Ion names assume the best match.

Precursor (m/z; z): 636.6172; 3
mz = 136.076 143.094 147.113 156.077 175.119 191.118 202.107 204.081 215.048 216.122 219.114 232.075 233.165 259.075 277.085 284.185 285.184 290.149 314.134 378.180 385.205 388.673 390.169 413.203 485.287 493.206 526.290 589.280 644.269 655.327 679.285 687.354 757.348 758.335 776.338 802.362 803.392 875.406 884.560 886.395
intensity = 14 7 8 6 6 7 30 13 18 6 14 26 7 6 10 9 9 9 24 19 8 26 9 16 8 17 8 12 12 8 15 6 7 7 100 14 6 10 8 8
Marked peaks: 147.113 -> y1 +K; 378.180 -> y3 +GC(+71.04); 493.206 -> y4 +D; 679.285 -> y5 +W; 776.338 -> y6 +P; 388.673 -> y6(2+); 875.406 -> y7 +V; 232.075 -> b2 +AC(+57.02); 644.269 -> b6; 757.348 -> b7 +L; 886.395 -> b8 +E; 204.081 -> a2; 259.075 -> internal EM(+15.99)-H2O; 277.085 -> internal EM(+15.99); 314.134 -> internal PTD; 390.169 -> internal LEM(+15.99); 413.203 -> internal PTDV; 655.327 -> internal PTDVLE
Call: AC(+57.02)PTDVLEM(+15.99)VPWDGC(+71.04)K
ID confidence: 75%
Observed mass: 1906.830 Da

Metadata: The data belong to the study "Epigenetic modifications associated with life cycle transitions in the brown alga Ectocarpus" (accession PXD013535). The sample is from Ectocarpus siliculosus. The sample: strain: Ec32; material: histones from isolated nuclei; extract: acid-extracted histones, SDS-PAGE gel band, protease digest. Digestion was done with trypsin. Fragmentation: HCD; instrument: Q Exactive HF-X.